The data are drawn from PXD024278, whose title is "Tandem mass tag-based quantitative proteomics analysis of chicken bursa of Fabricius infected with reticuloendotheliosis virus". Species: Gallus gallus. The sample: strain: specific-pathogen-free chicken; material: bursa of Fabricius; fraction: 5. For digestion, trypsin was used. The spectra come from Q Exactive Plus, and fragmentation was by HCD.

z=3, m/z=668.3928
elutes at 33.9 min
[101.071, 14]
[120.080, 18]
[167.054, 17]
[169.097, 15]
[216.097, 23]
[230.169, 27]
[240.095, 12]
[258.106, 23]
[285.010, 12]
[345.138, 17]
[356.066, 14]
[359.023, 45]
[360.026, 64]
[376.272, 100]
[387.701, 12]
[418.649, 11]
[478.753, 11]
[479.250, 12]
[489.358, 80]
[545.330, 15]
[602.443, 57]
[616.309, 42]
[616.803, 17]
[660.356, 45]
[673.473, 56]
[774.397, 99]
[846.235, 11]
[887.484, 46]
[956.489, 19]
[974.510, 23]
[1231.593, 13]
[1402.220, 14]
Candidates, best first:
#1 [TMT6plex]-AMIDNISQEVALLK[TMT6plex], probability 99%
Monoisotopic mass: 2002.1538 Da; Precursor mass error: +1.4 ppm; Share of listed intensity explained: 67%; Backbone bonds with an ion: 9 of 13; Protein match: C-type lectin domain family 3 member B (CLEC3B, A0A8V0ZBN9); Neutral mass: 2002.157 Da; Order not fixed by the main ion series: A1-I3, Q8-V10
Fragment annotation:
[101.071, 14] [immonium Q]
[120.080, 18] [?]
[167.054, 17] [?]
[169.097, 15] [?]
[216.097, 23] [int SQ]
[230.169, 27] [whole tag]
[240.095, 12] [int QE-18]
[258.106, 23] [int QE]
[285.010, 12] [?]
[345.138, 17] [int SQE]
[356.066, 14] [?]
[359.023, 45] [?]
[360.026, 64] [?]
[376.272, 100] [y1]
[387.701, 12] [?]
[418.649, 11] [?]
[478.753, 11] [?]
[479.250, 12] [?]
[489.358, 80] [y2]
[545.330, 15] [b3]
[602.443, 57] [y3]
[616.309, 42] [?]
[616.803, 17] [?]
[660.356, 45] [b4]
[673.473, 56] [y4]
[774.397, 99] [b5]
[846.235, 11] [?]
[887.484, 46] [b6]
[956.489, 19] [b7-18]
[974.510, 23] [b7]
[1231.593, 13] [?]
[1402.220, 14] [?]